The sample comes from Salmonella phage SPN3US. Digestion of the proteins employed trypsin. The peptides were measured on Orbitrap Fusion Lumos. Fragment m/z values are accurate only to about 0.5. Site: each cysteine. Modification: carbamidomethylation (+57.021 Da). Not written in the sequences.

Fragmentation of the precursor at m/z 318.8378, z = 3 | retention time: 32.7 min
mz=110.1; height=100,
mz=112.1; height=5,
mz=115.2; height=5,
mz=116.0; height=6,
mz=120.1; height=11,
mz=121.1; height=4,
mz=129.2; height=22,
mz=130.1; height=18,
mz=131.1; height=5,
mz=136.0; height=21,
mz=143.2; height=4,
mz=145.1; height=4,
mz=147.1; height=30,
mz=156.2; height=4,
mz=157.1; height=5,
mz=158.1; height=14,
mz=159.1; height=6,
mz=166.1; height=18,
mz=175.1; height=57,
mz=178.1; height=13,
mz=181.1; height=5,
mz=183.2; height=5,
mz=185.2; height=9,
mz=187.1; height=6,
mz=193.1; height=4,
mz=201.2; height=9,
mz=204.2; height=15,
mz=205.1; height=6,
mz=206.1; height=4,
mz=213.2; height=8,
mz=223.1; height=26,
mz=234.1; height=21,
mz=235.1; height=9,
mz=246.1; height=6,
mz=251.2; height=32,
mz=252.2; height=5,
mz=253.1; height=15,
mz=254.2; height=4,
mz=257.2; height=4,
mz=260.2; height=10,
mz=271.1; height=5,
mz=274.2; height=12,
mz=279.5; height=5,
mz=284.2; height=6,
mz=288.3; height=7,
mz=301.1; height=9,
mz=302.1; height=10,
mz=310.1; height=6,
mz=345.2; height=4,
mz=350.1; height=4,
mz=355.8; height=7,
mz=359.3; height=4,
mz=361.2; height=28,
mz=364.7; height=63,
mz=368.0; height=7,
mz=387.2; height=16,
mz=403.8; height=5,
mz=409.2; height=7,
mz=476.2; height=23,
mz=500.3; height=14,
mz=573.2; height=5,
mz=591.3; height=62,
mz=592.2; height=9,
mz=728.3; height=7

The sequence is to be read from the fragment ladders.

Neutral mass 953.492 Da (precursor m/z 318.8378, 3+).

The y-ion series, read from the C-terminus, with a start of 19.018 (water plus a proton):
y1 175.1: +156.1 = R
y2 274.2: +99.1 = V
y3 361.2: +87.0 = S
y4 476.2: +115.0 = D
y5 591.3: +115.1 = D
y6 728.3: +137.0 = H
Difference between MH+ and the last y ion: 226.2 = a gap that fits E + P, or L/I + L/I (order open)

From these steps alone: [226.2]HDDSVR.

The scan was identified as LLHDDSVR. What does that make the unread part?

LL weighs 226.168, for the gap of 226.2.
Calculated mass 953.493 Da; observed 953.492 Da.

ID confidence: firm, 98%
Fragment ions: y1 175.1, y2 274.2, y3 361.2, y3^2 181.1, y4 476.2, y5 591.3, y6 728.3, y6^2 364.7, y1-H2O 157.1, y1-NH3 158.1, y2-NH3 257.2, imm. H 110.1, y5 13C 592.2